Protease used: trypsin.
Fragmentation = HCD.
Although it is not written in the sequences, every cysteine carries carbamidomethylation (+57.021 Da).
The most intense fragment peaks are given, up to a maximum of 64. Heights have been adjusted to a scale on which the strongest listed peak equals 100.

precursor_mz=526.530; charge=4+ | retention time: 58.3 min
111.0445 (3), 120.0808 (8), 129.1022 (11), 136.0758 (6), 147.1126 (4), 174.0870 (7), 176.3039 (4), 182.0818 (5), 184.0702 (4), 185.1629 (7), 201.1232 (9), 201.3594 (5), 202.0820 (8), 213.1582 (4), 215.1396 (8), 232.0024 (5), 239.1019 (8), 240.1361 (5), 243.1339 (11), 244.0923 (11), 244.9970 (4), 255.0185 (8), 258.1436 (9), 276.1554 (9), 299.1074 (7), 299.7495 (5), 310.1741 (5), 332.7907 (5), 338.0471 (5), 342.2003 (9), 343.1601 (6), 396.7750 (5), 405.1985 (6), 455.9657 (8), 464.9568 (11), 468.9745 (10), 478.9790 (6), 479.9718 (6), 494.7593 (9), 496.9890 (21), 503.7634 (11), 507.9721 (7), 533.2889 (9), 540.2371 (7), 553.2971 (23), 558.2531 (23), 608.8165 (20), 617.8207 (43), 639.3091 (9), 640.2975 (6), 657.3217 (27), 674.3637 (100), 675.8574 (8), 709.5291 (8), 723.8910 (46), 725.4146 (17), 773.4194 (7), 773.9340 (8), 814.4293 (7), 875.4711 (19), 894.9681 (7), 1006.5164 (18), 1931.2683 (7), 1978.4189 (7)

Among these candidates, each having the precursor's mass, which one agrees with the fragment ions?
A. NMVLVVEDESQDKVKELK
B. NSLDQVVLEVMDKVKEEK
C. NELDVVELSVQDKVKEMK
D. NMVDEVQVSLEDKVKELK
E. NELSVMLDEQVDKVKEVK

It is B, NSLDQVVLEVMDKVKEEK. b and y ions matched: 1 for A, 16 for B, 2 for C, 1 for D and 2 for E.

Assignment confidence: firm
Annotation: 674.3637 (y11^2); 723.8910 (y12^2); 617.8207 (y10^2); 657.3217 (b6); 553.2971 (y9^2); 558.2531 (b5); 608.8165 (y10-H2O^2); 875.4711 (y7); 1006.5164 (y8); 243.1339 (internal LE); 129.1022 (y1-H2O); 244.0923 (internal DQ); 503.7634 (y8^2); 258.1436 (y2-H2O); 494.7593 (y8-H2O^2); 639.3091 (b6-H2O); 201.1232 (internal SL); 342.2003 (internal VLE); 533.2889 (y4); 276.1554 (y2); 215.1396 (internal LE-CO); 202.0820 (b2); 540.2371 (b5-H2O); 773.4194 (y13^2); 185.1629 (internal VL-CO); 174.0870 (a2); 894.9681 (y15^2); 640.2975 (b6-NH3); 343.1601 (internal DQV); 405.1985 (y3); 213.1582 (internal VL); 147.1126 (y1); 184.0702 (b2-H2O)